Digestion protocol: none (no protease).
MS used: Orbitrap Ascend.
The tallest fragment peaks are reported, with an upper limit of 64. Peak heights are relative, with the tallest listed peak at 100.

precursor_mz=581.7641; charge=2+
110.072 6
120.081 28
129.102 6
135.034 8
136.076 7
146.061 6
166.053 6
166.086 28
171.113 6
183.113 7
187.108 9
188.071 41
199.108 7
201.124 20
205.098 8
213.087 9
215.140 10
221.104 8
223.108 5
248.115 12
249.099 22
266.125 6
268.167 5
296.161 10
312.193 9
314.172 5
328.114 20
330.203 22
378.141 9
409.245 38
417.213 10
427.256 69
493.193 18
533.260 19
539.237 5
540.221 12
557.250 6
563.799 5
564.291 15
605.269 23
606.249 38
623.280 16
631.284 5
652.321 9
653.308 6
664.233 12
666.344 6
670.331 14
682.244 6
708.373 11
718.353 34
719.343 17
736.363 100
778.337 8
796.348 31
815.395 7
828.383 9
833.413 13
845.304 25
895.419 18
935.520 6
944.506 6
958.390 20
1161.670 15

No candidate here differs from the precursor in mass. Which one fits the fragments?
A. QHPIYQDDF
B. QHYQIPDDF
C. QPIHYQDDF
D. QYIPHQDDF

Chosen: B (QHYQIPDDF). Series b and y, matched ions: 2 for A, 5 for B, 1 for C and 1 for D.

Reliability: 0.99
Assigned peaks:
m/z 110.07: Imm-H
m/z 120.08: Imm-F
m/z 136.08: Imm-Y
m/z 166.09: y1
m/z 248.12: b2-H2O
m/z 249.10: b2-NH3
m/z 266.13: b2
m/z 493.19: y4
m/z 539.24: b4-H2O
m/z 540.22: b4-NH3
m/z 557.25: b4
m/z 652.32: b5-H2O
m/z 653.31: b5-NH3
m/z 670.33: b5